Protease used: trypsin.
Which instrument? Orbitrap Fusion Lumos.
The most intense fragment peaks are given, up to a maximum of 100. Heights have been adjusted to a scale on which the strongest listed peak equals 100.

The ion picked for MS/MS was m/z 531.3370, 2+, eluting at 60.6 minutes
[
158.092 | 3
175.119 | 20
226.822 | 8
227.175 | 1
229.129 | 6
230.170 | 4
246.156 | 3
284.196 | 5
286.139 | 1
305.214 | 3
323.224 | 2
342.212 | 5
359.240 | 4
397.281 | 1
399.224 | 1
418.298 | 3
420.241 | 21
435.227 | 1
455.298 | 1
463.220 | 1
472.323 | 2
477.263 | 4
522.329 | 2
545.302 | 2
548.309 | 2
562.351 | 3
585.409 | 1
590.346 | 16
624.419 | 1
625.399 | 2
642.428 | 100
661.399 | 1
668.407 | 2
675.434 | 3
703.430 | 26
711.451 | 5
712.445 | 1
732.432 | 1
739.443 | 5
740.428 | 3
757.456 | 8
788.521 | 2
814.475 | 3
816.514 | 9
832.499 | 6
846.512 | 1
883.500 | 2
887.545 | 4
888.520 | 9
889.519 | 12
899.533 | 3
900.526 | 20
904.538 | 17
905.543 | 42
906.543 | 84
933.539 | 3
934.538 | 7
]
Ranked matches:
1. (tmtpro)-N(deam)GLLLAR (0.99)
Calculated monoisotopic mass: 1060.6565 Da
Precursor error: +2.7 ppm
Bonds covered: 6 of 6
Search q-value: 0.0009
Neutral mass: 1060.659 Da
What each peak is:
y1-17 158.09
y1 175.12
LL internal 227.18
y2-17 229.13
y2 246.16
GLL internal 284.20
whole tag 305.21
y3-17 342.21
y3 359.24
GLLL internal 397.28
b1 420.24
y4-17 455.30
y4 472.32
b2 477.26
precursor-18^2 522.33
a3 562.35
y5 585.41
b3 590.35
y6-17 625.40
y6 642.43
a4 675.43
b4 703.43
a5 788.52
b5 816.51
b6 887.55